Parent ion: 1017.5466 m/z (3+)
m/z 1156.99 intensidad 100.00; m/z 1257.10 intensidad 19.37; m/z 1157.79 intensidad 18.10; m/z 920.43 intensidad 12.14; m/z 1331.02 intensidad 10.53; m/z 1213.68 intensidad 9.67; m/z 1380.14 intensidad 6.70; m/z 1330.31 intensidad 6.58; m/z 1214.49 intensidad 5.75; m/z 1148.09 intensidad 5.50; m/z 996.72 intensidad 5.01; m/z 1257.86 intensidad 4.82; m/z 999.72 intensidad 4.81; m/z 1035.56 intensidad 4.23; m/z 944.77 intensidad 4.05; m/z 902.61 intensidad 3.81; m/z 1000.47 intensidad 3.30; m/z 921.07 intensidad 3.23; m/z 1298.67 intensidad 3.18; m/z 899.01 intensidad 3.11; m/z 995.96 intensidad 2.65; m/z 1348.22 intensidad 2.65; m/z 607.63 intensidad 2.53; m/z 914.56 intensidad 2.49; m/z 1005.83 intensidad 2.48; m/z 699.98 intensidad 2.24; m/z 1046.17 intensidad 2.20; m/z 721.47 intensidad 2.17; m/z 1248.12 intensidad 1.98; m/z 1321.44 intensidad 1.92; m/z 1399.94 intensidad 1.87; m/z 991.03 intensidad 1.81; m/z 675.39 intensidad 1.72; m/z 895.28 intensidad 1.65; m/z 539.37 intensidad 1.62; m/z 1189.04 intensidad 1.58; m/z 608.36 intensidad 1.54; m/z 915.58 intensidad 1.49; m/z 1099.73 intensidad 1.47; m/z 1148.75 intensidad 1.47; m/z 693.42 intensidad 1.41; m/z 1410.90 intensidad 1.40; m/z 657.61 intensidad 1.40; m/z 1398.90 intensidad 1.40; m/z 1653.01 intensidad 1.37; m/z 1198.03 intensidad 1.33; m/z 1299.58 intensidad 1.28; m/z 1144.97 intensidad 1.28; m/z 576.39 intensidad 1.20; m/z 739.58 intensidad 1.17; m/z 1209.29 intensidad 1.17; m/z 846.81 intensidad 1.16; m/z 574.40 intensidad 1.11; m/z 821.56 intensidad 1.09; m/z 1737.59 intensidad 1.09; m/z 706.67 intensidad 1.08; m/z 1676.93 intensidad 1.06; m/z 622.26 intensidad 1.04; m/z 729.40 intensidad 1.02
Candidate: YEVM[Oxidation]SIPTLIVFKDGQPVDKVVGFQPK
Match probability: 90%
Modified residues: oxidation on M4
Elemental formula: C142H224N32O40S
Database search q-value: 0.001
Protein's organism: Staphylococcus aureus
Precursor neutral mass: 3049.618 Da
Stretches of unproven order: Y1-E2, S5-I6, P7-I10, V11-D14, G15-Q16, P17-D19, K20-K27
Annotated peaks: y11^2+ (607.63), y13^2+ (699.98), b6-H2O (721.47), y8 (902.61), y25^3+ or b8-NH3 (920.43), y17^2+ (944.77), y21^2+ (1156.99), y11 (1213.68), y11 isotope (1214.49), y23^2+ (1257.10), y24^2+ (1330.31), y25^2+ (1380.14)

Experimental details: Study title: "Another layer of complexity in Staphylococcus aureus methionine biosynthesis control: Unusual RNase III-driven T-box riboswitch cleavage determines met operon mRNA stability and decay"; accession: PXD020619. Species sampled: Staphylococcus aureus subsp. aureus str. Newman. The sample: strain: Newman; material: cells; medium: chemically defined medium without methionine; treatment: methionine addition after methionine deprivation; dose: 10 mM methionine. The digesting enzyme was trypsin. Fragment m/z values are accurate only to about 0.5.